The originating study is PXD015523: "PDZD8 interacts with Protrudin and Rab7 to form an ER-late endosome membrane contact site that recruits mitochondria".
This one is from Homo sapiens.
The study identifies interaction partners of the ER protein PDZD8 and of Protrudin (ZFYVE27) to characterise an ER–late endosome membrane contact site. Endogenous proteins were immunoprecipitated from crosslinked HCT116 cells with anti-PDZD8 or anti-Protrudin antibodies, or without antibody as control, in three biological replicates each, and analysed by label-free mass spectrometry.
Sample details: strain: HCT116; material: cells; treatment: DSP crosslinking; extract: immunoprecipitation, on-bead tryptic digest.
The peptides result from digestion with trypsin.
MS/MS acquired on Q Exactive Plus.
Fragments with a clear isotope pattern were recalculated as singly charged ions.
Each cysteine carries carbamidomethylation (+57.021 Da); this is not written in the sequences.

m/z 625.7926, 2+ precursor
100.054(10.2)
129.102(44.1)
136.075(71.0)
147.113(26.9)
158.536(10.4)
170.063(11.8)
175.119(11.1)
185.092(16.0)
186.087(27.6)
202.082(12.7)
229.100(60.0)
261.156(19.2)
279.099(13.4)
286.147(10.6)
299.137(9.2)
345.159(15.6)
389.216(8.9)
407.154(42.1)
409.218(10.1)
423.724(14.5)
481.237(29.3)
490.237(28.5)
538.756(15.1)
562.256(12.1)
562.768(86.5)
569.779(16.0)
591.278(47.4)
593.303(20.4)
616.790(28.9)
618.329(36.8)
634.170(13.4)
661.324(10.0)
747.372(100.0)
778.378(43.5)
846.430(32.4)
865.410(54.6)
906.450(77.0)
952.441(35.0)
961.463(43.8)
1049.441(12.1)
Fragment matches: y8 = 865.410, y1-H2O = 129.102, y7 = 778.378, y9 = 952.441, prec-H2O²⁺ = 616.790, y1 = 147.113, y5 = 593.303, y2 = 261.156, b2 = 185.092, b3 = 299.137, y3 = 389.216
Best candidate: [Acetyl]-AANSSGQGFQNK
Conf.: almost certain, 99%
Mods: acetylation on the N-terminus
Matched intensity: 26%
Bonds covered: 8 of 11
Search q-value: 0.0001
Source protein: SOSS complex subunit C (INIP, Q9NRY2)
Location: 2-13
Precursor neutral mass: 1249.571 Da